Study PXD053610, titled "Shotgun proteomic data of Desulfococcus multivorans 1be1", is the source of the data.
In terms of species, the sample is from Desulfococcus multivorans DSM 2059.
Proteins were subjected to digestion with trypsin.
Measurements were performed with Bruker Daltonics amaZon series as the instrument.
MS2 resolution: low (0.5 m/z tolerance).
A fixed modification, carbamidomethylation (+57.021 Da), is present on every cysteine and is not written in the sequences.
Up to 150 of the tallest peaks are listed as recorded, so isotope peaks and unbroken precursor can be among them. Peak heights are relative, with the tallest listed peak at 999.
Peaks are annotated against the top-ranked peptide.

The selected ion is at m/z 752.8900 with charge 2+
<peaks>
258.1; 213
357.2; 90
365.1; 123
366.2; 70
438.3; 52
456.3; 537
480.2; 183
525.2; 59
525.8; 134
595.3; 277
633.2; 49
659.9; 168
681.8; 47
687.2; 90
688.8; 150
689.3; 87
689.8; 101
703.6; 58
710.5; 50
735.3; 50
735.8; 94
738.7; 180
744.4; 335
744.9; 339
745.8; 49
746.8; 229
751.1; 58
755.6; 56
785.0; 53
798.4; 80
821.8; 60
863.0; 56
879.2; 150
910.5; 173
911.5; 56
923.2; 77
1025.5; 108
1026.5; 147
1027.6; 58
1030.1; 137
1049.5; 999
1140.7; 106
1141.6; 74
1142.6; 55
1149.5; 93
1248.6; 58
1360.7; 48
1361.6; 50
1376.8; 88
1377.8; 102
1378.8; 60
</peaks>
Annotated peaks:
- 365.1: y3
- 480.2: y4
- 595.3: y5
- 1049.5: y9
- 1376.8: y12
- 688.8: y12^2
- 258.1: b2
- 357.2: b3
- 456.3: b4
- 910.5: b8
- 1025.5: b9
- 1140.7: b10
- 438.3: b4-H2O
- 744.4: parent-H2O^2
- 744.9: parent-NH3^2
- 911.5: b8 M+1
- 1141.6: b10 M+1
Plausible peptides:
1. KEVVPEIDDDFAK: 99%
Mods: none
Formula: C67H105N15O24
Mass error: +13.1 ppm
Intensity explained: 57%
Species: Desulfococcus multivorans